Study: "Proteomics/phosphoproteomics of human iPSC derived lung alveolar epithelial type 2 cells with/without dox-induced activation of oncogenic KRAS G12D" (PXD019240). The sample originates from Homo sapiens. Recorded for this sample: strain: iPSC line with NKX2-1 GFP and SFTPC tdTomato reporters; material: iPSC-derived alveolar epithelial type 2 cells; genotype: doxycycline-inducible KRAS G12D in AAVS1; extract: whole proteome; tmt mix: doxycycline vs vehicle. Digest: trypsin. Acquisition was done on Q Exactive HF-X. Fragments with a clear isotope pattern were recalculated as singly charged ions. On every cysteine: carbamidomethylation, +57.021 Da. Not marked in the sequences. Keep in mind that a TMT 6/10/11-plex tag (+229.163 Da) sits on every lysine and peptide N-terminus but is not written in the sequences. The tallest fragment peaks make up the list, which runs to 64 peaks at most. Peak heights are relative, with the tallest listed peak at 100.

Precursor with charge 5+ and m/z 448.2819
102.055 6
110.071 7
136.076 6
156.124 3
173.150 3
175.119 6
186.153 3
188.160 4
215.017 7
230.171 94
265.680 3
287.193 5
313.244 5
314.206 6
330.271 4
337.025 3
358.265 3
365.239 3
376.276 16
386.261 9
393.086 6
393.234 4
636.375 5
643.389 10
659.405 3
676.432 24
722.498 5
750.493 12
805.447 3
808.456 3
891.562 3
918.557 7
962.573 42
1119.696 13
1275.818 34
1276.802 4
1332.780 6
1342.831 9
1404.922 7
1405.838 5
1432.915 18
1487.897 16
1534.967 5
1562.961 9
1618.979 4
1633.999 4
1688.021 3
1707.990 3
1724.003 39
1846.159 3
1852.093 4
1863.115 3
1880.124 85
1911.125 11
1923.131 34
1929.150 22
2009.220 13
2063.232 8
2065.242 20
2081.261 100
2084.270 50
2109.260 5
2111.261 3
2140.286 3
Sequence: YKPDLKEGSRK
Assignment confidence: 99%
Calculated monoisotopic mass: 2236.3715 Da; Source protein: Protein SON (SON, P18583); Residues: 79-89; Organism: Homo sapiens; Neutral mass: 2236.373 Da; Residues whose order the peaks leave open: P3-D4, L5-K6, S9-R10
Peak assignments:
102.055 6 imm(E)
110.071 7 ?
136.076 6 imm(Y)
156.124 3 ?
173.150 3 ?
175.119 6 ?
186.153 3 ?
188.160 4 ?
215.017 7 ?
230.171 94 whole tag
265.680 3 ?
287.193 5 ?
313.244 5 ?
314.206 6 ?
330.271 4 ?
337.025 3 ?
358.265 3 y1-H2O
365.239 3 a1
376.276 16 y1
386.261 9 ?
393.086 6 ?
393.234 4 b1
636.375 5 ?
643.389 10 ?
659.405 3 y4-NH3
676.432 24 y4
722.498 5 a2
750.493 12 b2
805.447 3 ?
808.456 3 ?
891.562 3 ?
918.557 7 ?
962.573 42 b4
1119.696 13 ?
1275.818 34 y7
1276.802 4 ?
1332.780 6 ?
1342.831 9 ?
1404.922 7 a6
1405.838 5 ?
1432.915 18 b6
1487.897 16 y9
1534.967 5 ?
1562.961 9 ?
1618.979 4 b8
1633.999 4 ?
1688.021 3 ?
1707.990 3 ?
1724.003 39 ?
1846.159 3 ?
1852.093 4 ?
1863.115 3 ?
1880.124 85 ?
1911.125 11 ?
1923.131 34 ?
1929.150 22 ?
2009.220 13 ?
2063.232 8 ?
2065.242 20 ?
2081.261 100 ?
2084.270 50 ?
2109.260 5 ?
2111.261 3 ?
2140.286 3 ?